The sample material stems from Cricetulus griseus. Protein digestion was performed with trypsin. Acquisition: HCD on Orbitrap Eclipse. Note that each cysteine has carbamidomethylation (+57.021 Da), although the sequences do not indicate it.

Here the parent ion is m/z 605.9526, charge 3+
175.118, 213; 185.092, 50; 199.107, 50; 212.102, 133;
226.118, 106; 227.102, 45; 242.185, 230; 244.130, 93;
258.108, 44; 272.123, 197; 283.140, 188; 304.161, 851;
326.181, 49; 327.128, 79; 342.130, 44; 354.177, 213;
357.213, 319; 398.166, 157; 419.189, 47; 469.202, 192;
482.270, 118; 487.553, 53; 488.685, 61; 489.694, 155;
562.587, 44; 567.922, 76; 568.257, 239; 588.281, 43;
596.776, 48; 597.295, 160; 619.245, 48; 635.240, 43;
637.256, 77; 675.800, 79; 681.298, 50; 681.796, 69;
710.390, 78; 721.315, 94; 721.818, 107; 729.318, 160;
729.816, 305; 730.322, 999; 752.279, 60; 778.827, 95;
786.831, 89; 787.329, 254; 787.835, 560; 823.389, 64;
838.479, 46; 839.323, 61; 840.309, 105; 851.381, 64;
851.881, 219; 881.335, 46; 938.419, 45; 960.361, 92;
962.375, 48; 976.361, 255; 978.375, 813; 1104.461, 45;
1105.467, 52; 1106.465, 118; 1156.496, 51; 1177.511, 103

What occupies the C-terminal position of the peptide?
R (arginine).

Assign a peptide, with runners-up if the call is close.
IKDPNAAKPEDW[Dioxidation]DER
Probability: 0.90

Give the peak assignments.
730.322 → y12^2
304.161 → y2
978.375 → y7
787.835 → y13^2
357.213 → b3
568.257 → y14^3
242.185 → b2
851.881 → y14^2
354.177 → int. PNAA
175.118 → y1
283.140 → int. PNA
398.166 → int. DPNA
489.694 → y7^2
212.102 → int. PN
1106.465 → y8
482.270 → int. PNAAK
721.818 → y12-NH3^2
1177.511 → y9
778.827 → y13-H2O^2
721.315 → y12-H2O^2
244.130 → int. KD
960.361 → y7-H2O
327.128 → int. DPN
710.390 → b7
637.256 → y4
681.796 → y11^2
752.279 → y5
199.107 → int. PE-CO
619.245 → y4-H2O
419.189 → y3
881.335 → y6
838.479 → b8
227.102 → int. PE
342.130 → int. PED